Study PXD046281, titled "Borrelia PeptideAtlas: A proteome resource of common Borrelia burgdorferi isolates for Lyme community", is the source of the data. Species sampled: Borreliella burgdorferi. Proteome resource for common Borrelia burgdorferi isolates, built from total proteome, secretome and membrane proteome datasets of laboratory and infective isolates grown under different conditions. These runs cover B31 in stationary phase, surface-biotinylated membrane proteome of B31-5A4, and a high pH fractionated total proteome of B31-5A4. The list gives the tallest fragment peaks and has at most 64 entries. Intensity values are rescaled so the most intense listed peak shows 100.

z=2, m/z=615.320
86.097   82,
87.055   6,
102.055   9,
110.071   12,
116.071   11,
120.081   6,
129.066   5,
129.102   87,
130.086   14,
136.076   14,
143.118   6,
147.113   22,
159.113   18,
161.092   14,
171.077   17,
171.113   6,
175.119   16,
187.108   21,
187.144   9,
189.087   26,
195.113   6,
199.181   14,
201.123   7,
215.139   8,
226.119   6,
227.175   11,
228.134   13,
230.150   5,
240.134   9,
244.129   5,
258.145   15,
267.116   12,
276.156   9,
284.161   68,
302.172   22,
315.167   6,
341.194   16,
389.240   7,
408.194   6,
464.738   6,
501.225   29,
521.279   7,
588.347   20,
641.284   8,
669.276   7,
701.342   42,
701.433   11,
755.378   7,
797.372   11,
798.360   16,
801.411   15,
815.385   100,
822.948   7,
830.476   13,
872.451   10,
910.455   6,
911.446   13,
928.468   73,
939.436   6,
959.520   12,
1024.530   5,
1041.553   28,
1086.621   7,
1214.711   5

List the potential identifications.
STLLNSIC[+57.0215]GHK, probability 98%

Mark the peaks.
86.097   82 [immonium L/I],
87.055   6 [immonium N],
102.055   9 [?],
110.071   12 [immonium H],
116.071   11 [?],
120.081   6 [?],
129.066   5 [?],
129.102   87 [y1-H2O+],
130.086   14 [y1-NH3+],
136.076   14 [?],
143.118   6 [?],
147.113   22 [y1+],
159.113   18 [?],
161.092   14 [a2+],
171.077   17 [b2-H2O+],
171.113   6 [?],
175.119   16 [?],
187.108   21 [?],
187.144   9 [internal TL-CO],
189.087   26 [b2+],
195.113   6 [?],
199.181   14 [internal LL-CO],
201.123   7 [internal SI],
215.139   8 [internal TL],
226.119   6 [?],
227.175   11 [internal LL],
228.134   13 [internal LN],
230.150   5 [?],
240.134   9 [?],
244.129   5 [?],
258.145   15 [?],
267.116   12 [?],
276.156   9 [?],
284.161   68 [?],
302.172   22 [b3+],
315.167   6 [internal LNS],
341.194   16 [y3+],
389.240   7 [?],
408.194   6 [y7++],
464.738   6 [y8++],
501.225   29 [y4+],
521.279   7 [y9++],
588.347   20 [?],
641.284   8 [?],
669.276   7 [?],
701.342   42 [y6+],
701.433   11 [?],
755.378   7 [?],
797.372   11 [y7-H2O+],
798.360   16 [y7-NH3+],
801.411   15 [?],
815.385   100 [y7+],
822.948   7 [?],
830.476   13 [?],
872.451   10 [?],
910.455   6 [y8-H2O+],
911.446   13 [y8-NH3+],
928.468   73 [y8+],
939.436   6 [?],
959.520   12 [?],
1024.530   5 [y9-NH3+],
1041.553   28 [y9+],
1086.621   7 [?],
1214.711   5 [?]

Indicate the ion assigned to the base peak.
For m/z 815.385, the assignment is y7+: the last 7 residues (NSICGHK), charge 1+.